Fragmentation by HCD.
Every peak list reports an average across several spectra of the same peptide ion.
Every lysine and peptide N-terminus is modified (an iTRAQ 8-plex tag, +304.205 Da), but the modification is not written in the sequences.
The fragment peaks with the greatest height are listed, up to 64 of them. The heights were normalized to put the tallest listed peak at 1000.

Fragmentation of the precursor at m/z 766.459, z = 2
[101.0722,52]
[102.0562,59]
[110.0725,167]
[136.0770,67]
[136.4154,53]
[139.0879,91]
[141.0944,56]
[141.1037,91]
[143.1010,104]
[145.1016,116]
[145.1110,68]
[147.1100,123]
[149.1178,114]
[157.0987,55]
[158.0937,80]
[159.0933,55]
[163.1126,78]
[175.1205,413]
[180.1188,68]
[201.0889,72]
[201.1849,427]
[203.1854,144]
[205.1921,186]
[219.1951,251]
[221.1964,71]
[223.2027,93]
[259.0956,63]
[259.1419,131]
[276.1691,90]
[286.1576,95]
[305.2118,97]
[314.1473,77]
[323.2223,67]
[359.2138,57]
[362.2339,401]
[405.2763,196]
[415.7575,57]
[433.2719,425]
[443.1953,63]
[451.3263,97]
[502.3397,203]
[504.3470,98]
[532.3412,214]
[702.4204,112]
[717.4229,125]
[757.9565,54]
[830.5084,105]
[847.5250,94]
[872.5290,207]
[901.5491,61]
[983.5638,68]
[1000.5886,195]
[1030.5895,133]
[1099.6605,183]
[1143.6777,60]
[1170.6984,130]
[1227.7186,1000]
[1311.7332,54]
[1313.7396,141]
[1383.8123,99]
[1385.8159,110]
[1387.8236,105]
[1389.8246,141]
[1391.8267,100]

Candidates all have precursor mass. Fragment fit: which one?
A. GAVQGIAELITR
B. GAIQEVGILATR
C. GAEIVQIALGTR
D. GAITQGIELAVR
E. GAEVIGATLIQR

The answer is A. Matched b and y ions stand at 16 for A, 6 for B, 6 for C, 5 for D and 5 for E.

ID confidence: 99%
Fragment assignments: 101.07 is Q immonium, 102.06 is E immonium, 158.09 is y1-NH3, 175.12 is y1, 201.09 is int(AE), 259.14 is y2-NH3, 276.17 is y2, 305.21 is intact tag, 362.23 is b1, 405.28 is a2, 433.27 is b2, 502.34 is y4, 504.35 is a3, 532.34 is b3, 702.42 is y6, 717.42 is b5, 757.96 is parent-NH3++, 830.51 is b6, 872.53 is y8, 901.55 is b7, 983.56 is y9-NH3, 1000.59 is y9, 1030.59 is b8, 1099.66 is y10, 1143.68 is b9, 1170.70 is y11